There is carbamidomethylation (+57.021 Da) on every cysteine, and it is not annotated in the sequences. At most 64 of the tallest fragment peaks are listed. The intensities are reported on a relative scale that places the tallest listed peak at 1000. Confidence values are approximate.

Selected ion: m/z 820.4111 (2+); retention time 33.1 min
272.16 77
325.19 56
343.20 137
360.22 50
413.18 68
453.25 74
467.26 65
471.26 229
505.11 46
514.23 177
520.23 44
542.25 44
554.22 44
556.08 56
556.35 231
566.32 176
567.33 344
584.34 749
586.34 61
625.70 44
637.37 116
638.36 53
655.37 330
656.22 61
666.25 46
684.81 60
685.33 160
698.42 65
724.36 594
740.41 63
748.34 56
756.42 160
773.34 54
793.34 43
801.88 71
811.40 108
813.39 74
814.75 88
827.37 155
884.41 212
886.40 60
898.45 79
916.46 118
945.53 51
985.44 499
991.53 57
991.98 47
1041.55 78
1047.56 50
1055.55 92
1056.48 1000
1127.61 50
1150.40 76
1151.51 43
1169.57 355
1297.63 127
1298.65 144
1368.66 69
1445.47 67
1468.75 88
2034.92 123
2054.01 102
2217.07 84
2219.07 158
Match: ATVAQIATCPITGEAH (prob. 0.99)
Mods: only the fixed ones
Intensity explained: 65%
Backbone bonds with an ion: 9 of 15
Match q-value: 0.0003
Protein: Large ribosomal subunit protein bL32 (rpmF, A5FM90)
Observed mass: 1638.808 Da
Cleavage: one end was not made by the enzyme
Fragment annotation: 272.16 b3 | 325.19 b4-H2O | 343.20 b4 | 413.18 y4 | 453.25 b5-H2O | 471.26 b5 | 514.23 y5 | 556.35 a6 | 566.32 b6-H2O | 584.34 b6 | 637.37 b7-H2O | 638.36 b7-NH3 | 655.37 b7 | 724.36 y7 | 756.42 b8 | 811.40 parent-H2O^2+ | 884.41 y8 | 898.45 b9-H2O | 916.46 b9 | 985.44 y9 | 1056.48 y10 | 1169.57 y11 | 1297.63 y12 | 1368.66 y13

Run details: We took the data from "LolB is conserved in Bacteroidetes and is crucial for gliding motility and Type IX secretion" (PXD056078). Sample species: Flavobacterium johnsoniae. Proteins were cut into peptides with trypsin. Spectra from timsTOF Pro.